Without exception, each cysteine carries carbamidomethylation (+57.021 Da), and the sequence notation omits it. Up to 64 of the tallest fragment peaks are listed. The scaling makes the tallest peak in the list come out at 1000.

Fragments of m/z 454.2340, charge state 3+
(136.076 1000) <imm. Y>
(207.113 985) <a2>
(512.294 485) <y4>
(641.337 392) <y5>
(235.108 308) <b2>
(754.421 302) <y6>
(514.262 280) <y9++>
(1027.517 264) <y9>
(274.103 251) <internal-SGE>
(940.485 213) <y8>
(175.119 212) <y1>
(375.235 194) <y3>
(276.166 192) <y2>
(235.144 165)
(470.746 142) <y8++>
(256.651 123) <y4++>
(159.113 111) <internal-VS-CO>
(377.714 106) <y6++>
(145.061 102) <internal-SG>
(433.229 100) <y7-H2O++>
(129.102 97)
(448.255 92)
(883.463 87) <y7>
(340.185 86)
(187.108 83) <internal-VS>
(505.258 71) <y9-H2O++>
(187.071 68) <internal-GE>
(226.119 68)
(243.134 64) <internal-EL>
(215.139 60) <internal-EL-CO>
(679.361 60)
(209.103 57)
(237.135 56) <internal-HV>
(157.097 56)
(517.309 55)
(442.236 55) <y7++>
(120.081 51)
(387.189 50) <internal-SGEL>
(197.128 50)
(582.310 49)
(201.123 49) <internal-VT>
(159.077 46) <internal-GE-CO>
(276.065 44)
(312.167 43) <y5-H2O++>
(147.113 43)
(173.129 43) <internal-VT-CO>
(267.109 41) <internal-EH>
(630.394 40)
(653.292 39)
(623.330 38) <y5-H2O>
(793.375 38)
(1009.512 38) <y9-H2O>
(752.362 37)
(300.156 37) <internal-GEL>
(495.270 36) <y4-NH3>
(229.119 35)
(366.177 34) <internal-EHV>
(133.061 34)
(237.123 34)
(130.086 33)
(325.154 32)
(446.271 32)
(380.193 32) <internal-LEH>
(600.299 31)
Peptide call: AYVSGELEHVTR (99%)
Modifications: none; Formula: C59H93N17O20; Calculated monoisotopic mass: 1359.6783 Da; Mass error: +1.4 ppm; From protein: ATP-dependent 6-phosphofructokinase, liver type (PFKL, P17858); Location: 760-771; Taxon: Homo sapiens; Measured neutral mass: 1359.680 Da; Order not shown by the fragments: A1-Y2

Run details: Biological source: Homo sapiens. Recorded for this sample: clinical group: histologically normal; time: adult; material: monocytes; extract: basic reversed-phase peptide fractionation; method: basic reversed-phase fractionation, LTQ Orbitrap Elite; fraction: 21. The experiment used HCD for fragmentation.